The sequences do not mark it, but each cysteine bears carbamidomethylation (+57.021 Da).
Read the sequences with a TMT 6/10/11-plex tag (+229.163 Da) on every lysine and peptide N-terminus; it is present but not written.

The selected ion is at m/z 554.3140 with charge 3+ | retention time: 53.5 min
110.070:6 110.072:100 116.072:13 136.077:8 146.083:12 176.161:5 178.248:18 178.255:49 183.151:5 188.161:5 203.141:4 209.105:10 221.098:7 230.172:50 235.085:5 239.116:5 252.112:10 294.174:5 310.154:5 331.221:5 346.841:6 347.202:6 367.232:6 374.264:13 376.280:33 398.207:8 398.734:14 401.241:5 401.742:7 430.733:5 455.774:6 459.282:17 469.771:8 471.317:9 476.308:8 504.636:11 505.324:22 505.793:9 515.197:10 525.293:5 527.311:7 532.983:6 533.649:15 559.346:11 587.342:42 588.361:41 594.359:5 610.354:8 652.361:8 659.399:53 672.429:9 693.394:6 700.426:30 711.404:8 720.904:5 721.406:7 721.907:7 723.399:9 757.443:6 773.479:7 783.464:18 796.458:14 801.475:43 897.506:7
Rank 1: TQQLTHAM[Oxidation]EK, 0.99
Chemical formula: C65[13C]8H123N17[15N]2O22S
Calculated mass: 1659.9020 Da
Precursor mass error: +10.9 ppm
Explained intensity: 61%
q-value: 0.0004
Protein: DUF1156 domain-containing protein (Dhaf_0638, B8FV57)
Protein positions: 821-830
Protein's organism: Desulfitobacterium hafniense
Observed mass: 1659.920 Da
Peptide ends: one end was not made by the enzyme
Order taken from the database: none
Peak identities:
- 110.072: imm(H)
- 230.172: whole tag
- 310.154: internal THA
- 331.221: b1
- 376.280: y1
- 398.734: y5-CH4SO 2+
- 430.733: y5 2+
- 459.282: b2
- 469.771: b6 2+
- 505.324: y2
- 532.983: precursor-CH4SO 3+
- 559.346: a3
- 587.342: b3
- 588.361: y3-CH4SO
- 652.361: y3
- 659.399: y4-CH4SO
- 672.429: a4
- 700.426: b4
- 723.399: y4
- 773.479: a5
- 783.464: b5-H2O
- 796.458: y5-CH4SO
- 801.475: b5
- 897.506: y6-CH4SO

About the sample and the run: Organism of origin: Desulfitobacterium hafniense DCB-2. Experimental condition: strain: DCB-2; material: cells; extract: OFF-Gel peptide fraction; fraction: 09. The protease here was trypsin. Data were collected with HCD fragmentation on Orbitrap Fusion Lumos.